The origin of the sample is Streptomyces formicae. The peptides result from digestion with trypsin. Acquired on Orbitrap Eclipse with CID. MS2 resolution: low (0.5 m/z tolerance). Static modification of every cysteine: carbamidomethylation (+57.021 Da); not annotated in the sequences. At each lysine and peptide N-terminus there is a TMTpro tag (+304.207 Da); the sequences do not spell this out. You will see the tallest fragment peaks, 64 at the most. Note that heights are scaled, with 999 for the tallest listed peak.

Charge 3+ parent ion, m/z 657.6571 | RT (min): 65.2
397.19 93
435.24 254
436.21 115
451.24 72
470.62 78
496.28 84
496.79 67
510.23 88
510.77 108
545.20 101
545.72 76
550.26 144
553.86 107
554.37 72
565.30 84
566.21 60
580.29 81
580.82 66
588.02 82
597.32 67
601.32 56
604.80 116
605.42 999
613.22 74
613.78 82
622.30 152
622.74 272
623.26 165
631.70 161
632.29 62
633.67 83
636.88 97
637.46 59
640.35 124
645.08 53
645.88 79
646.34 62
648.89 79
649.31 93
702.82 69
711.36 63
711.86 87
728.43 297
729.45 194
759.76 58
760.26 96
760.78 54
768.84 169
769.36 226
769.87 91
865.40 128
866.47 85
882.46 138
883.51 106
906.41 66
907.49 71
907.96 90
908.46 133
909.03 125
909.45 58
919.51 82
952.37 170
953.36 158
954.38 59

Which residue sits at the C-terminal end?
R, arginine.

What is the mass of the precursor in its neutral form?
A neutral mass of 1969.949 Da follows from (m/z − 1.00728) × 3.

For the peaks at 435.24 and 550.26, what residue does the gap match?
With a residue mass of 115.03, aspartate (D) matches the gap of 115.02.

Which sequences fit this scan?
FLYPGHSAEDDYPR (confident)

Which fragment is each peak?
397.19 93 ?
435.24 254 y3
436.21 115 ?
451.24 72 ?
470.62 78 ?
496.28 84 ?
496.79 67 ?
510.23 88 b6²⁺
510.77 108 ?
545.20 101 y9²⁺
545.72 76 ?
550.26 144 y4
553.86 107 b7²⁺
554.37 72 ?
565.30 84 ?
566.21 60 ?
580.29 81 ?
580.82 66 ?
588.02 82 ?
597.32 67 ?
601.32 56 ?
604.80 116 ?
605.42 999 ?
613.22 74 ?
613.78 82 ?
622.30 152 ?
622.74 272 y11²⁺
623.26 165 ?
631.70 161 ?
632.29 62 ?
633.67 83 ?
636.88 97 ?
637.46 59 ?
640.35 124 ?
645.08 53 ?
645.88 79 ?
646.34 62 ?
648.89 79 ?
649.31 93 ?
702.82 69 ?
711.36 63 ?
711.86 87 ?
728.43 297 b3
729.45 194 ?
759.76 58 ?
760.26 96 ?
760.78 54 ?
768.84 169 ?
769.36 226 b11²⁺
769.87 91 ?
865.40 128 y7
866.47 85 y7 iso1
882.46 138 b5
883.51 106 ?
906.41 66 ?
907.49 71 ?
907.96 90 ?
908.46 133 ?
909.03 125 ?
909.45 58 ?
919.51 82 ?
952.37 170 y8
953.36 158 ?
954.38 59 ?